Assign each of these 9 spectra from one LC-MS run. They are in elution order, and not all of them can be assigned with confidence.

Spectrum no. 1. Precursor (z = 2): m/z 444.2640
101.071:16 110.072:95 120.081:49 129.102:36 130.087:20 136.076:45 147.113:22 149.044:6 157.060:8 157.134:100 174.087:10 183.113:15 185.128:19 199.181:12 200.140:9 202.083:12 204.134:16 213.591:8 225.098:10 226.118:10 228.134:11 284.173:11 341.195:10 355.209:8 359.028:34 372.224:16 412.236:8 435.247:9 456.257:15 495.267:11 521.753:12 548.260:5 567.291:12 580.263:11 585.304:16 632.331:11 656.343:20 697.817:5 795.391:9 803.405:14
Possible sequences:
  QQATRRK (0.45)
Assigned peaks:
| m/z | ion |
|---|---|
| 101.071 | a1 |
| 129.102 | y1-H2O |
| 130.087 | y1-NH3 |
| 147.113 | y1 |
| 567.291 | b5-H2O |
| 585.304 | b5 |

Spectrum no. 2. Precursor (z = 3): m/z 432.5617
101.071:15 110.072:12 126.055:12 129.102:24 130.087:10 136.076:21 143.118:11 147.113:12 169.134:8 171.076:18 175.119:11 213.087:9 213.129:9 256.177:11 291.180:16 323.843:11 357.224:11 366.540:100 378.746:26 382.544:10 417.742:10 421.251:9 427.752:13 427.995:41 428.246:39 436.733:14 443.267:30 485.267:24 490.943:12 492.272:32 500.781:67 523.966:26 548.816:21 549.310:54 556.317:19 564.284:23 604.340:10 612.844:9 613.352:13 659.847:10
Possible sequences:
  (pyro)-QSPDEPLRSRK (0.90)
Calculated mass: 1294.6630 Da
Cleavages seen: 5 of 10
Protein match: TAR DNA-binding protein 43 (Tardbp, Q921F2)
Residues whose order the peaks leave open: Q1-S2, P6-R10
Assigned peaks:
| m/z | ion |
|---|---|
| 101.071 | imm. Q |
| 129.102 | y1-H2O |
| 130.087 | y1-NH3 |
| 147.113 | y1 |
| 171.076 | a2 |
| 357.224 | int. LRS |
| 366.540 | y9+++ |
| 378.746 | y6++ |
| 443.267 | y7++ |
| 492.272 | y8-NH3++ |
| 500.781 | y8++ |
| 549.310 | y9++ |

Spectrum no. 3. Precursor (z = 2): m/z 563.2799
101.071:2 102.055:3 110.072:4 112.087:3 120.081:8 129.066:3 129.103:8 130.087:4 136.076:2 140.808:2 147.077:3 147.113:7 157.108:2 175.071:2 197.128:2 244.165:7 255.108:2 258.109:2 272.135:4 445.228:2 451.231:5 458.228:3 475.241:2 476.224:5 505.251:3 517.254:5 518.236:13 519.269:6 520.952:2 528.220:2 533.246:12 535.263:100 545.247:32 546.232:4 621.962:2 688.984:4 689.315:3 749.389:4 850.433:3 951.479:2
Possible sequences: none found

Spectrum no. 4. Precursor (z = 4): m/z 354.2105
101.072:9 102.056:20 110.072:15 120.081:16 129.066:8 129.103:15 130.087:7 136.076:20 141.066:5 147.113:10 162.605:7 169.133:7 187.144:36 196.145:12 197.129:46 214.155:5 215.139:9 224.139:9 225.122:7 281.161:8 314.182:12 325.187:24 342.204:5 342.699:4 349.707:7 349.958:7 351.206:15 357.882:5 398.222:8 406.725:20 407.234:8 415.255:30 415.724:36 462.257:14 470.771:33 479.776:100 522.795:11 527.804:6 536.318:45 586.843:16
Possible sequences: none found

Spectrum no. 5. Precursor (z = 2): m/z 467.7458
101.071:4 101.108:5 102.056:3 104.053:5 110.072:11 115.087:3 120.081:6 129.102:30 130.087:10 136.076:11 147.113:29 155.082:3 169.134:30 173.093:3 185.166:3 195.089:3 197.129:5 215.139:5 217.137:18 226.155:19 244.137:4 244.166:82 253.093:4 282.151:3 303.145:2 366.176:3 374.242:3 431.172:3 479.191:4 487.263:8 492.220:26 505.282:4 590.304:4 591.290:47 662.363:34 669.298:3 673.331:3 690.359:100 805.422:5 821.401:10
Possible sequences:
  LMGQMNIK (0.90)
Calculated mass: 933.4776 Da
Cleavages seen: 5 of 7
Protein match: Lipid droplet-associated hydrolase (Ldah, Q8BVA5)
Residues whose order the peaks leave open: G3-Q4, N6-I7
Assigned peaks:
| m/z | ion |
|---|---|
| 101.071 | imm. Q |
| 101.108 | imm. K |
| 104.053 | imm. M |
| 129.102 | y1-H2O |
| 130.087 | y1-NH3 |
| 147.113 | y1 |
| 217.137 | a2 |
| 374.242 | y3 |
| 431.172 | int. GQMN |
| 505.282 | y4 |
| 673.331 | y6-NH3 |
| 690.359 | y6 |
| 821.401 | y7 |

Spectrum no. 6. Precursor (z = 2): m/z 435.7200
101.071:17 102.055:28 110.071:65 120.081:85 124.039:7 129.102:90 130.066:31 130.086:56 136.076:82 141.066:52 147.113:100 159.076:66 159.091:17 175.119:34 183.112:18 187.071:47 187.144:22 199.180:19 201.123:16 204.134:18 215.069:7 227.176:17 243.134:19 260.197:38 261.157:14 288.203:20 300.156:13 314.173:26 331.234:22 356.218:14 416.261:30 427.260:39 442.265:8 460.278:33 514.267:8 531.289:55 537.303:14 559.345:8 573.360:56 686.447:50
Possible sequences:
  (pyro)-QDLDQLR (0.75)
Assigned peaks:
| m/z | ion |
|---|---|
| 101.071 | imm. Q |
| 175.119 | y1 |
| 288.203 | y2 |
| 314.173 | y5-NH3++ |
| 416.261 | y3 |
| 514.267 | y4-NH3 |
| 531.289 | y4 |

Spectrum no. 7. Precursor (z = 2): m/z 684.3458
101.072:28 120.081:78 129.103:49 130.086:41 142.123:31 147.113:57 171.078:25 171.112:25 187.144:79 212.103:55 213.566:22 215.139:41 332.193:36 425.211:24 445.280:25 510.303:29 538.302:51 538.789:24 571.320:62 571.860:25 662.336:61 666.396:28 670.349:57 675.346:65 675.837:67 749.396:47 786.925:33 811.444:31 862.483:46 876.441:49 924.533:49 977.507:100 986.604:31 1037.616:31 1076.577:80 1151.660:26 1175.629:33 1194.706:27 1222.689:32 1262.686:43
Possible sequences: no reliable match

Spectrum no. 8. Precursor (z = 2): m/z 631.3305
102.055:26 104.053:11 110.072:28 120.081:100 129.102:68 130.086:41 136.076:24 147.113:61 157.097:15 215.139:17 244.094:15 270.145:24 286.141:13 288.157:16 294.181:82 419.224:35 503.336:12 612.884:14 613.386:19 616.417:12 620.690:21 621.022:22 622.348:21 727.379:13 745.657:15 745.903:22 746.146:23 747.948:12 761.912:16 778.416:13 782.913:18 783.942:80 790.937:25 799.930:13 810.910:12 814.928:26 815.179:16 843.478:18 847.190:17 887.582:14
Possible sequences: unassigned

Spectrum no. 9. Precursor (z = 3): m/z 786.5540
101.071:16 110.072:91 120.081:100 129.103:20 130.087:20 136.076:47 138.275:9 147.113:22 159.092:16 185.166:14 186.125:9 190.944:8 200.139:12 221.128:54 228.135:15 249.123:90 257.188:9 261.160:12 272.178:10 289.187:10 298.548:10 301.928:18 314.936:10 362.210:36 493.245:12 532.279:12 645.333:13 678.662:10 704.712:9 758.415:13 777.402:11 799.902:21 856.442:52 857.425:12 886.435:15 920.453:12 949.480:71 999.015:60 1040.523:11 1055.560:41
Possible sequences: no confident match

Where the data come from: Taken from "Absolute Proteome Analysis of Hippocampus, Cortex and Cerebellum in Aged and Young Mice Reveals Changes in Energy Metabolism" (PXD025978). This one is from Mus musculus. Experimental condition: strain: C57BL/10J; extract: SDS lysate, MED FASP LysC and trypsin digest. Digestion protease: trypsin. Which instrument and fragmentation? Q Exactive HF and HCD.